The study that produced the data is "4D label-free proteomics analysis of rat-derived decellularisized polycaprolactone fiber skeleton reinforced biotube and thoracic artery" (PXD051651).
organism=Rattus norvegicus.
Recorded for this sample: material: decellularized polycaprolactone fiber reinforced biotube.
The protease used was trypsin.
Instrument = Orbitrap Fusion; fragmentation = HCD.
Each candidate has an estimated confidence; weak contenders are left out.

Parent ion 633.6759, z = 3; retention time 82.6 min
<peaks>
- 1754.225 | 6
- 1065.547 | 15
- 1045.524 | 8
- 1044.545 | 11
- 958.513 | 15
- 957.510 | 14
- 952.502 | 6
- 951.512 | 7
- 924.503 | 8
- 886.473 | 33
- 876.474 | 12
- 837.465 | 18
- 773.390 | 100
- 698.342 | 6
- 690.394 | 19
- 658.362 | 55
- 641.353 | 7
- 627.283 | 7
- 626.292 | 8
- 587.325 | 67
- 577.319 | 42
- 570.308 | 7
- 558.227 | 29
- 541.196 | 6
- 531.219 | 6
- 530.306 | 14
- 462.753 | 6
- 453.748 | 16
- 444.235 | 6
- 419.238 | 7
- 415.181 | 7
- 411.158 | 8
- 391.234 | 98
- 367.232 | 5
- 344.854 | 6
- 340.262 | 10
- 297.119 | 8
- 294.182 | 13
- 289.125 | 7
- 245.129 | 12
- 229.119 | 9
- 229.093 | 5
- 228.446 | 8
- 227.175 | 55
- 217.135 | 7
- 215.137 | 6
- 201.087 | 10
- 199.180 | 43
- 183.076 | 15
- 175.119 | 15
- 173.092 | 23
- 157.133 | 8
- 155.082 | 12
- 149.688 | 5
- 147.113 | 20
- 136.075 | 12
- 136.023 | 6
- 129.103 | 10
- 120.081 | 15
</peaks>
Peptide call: LLILDDATSALDAGNQLR
Reliability: 0.99
Mods: none; Molecular formula: C81H139N23O29; Precursor error: -2.6 ppm; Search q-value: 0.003; Measured neutral mass: 1898.006 Da; Order not fixed by the main ion series: L4-T8, N15-L17
Marked peaks: 155.082 -> internal-AT-H2O, 173.092 -> internal-AT, 175.119 -> y1, 199.180 -> a2, 227.175 -> b2, 229.119 -> internal-LD, 340.262 -> b3, 415.181 -> internal-LDDA, 530.306 -> y4, 587.325 -> y5, 658.362 -> y6, 773.390 -> y7, 837.465 -> b8-H2O, 886.473 -> y8, 924.503 -> b9-H2O, 957.510 -> y9, 958.513 -> y9 M+1, 1044.545 -> y10
Apparently also in the isolation window: EANNFLWPFK [z=2] - 147.113 -> y1, 201.087 -> b2, 294.182 -> y2, 391.234 -> y3, 690.394 -> y5, 951.512 -> y7, 1065.547 -> y8